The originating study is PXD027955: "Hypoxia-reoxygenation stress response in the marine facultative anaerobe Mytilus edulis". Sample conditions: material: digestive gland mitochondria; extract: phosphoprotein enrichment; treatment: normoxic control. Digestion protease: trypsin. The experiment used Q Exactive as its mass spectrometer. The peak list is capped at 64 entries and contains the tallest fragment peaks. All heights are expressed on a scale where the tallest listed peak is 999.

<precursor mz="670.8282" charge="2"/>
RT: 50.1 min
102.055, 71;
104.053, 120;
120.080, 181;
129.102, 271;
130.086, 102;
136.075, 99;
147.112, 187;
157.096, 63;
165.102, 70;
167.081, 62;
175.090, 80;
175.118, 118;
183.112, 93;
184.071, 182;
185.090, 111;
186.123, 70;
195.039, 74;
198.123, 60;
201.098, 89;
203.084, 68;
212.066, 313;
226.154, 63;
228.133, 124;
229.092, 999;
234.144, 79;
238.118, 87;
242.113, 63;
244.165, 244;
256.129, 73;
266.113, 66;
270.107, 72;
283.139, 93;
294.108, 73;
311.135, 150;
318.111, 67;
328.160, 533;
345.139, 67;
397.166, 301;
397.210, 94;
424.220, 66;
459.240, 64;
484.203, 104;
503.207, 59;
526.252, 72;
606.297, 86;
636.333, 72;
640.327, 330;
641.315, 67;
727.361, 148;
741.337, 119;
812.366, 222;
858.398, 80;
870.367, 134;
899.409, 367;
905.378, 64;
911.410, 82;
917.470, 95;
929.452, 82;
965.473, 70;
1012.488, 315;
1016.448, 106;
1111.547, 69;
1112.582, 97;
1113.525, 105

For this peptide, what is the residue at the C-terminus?
It is lysine (K).

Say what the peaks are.
104.05	imm M
129.10	y1-H2O
130.09	y1-NH3
147.11	y1
226.15	y2-H2O
228.13	b2
244.17	y2
526.25	y5-NH3
640.33	y6
727.36	y7
858.40	y8
1113.53	y11

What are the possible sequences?
INPSAMSPPSDPK
ID confidence: 99%

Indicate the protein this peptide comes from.
Transmembrane protein 43 (MEDL_10933, A0A8S3QMJ4), residues 212 to 224 (shared; other genes: 1).